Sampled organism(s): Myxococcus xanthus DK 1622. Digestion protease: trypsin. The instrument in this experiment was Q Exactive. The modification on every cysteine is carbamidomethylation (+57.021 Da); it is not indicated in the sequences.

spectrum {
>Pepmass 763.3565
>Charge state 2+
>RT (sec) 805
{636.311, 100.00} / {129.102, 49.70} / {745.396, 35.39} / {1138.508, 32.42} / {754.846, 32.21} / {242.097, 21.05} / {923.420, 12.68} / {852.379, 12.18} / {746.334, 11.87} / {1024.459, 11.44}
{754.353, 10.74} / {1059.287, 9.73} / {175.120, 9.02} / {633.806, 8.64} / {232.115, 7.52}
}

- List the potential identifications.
  QMKNTATDPYSGGR
Estimated confidence: 99%

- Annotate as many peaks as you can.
  175.12 y1 | 636.31 y6 | 852.38 y8 | 923.42 y9 | 1024.46 y10 | 1138.51 y11 | 633.81 y12++ | 242.10 b2-H2O | 232.12 a2 | 754.35 prec-H2O++ | 754.85 prec-NH3++

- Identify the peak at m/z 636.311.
  The peak at m/z 636.311 is y6: the last 6 residues (PYSGGR), charge 1+.

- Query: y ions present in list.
  y1, y6, y8, y9, y10, y11 and y12.

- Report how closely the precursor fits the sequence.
  Using the theoretical m/z of 763.3568, one obtains an error of -0.4 ppm.

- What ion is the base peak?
  m/z 636.311: y6, the last 6 residues (PYSGGR), charge 1+.